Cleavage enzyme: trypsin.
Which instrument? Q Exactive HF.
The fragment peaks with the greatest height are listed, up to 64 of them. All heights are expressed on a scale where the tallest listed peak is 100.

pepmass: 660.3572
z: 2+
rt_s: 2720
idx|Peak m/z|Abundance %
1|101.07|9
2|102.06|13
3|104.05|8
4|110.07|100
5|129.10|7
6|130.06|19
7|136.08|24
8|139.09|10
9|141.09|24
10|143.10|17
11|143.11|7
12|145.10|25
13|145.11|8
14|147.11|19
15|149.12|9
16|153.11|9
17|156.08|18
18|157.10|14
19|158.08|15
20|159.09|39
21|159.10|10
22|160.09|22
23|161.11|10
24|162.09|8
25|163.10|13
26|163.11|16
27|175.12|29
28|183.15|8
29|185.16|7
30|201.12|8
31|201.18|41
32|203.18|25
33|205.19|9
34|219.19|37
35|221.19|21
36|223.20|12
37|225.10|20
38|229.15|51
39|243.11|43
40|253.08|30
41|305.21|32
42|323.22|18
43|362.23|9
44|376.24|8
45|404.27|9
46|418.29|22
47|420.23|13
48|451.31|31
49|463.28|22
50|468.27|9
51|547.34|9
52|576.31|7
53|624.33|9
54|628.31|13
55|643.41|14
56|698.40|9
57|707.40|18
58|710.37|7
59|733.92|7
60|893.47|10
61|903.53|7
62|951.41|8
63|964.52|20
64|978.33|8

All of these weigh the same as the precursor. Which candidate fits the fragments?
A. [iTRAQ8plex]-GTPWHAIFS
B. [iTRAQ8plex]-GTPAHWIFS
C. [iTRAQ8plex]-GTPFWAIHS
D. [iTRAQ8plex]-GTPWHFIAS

The answer is C. Counting the matched b and y ions gives 2 for A, 2 for B, 6 for C and 2 for D.

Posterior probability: 99%
Annotation:
110.07	imm H
159.09	imm W
225.10	y2-H2O+
243.11	y2+
362.23	b1+
463.28	b2+
707.40	b4+
893.47	b5+
964.52	b6+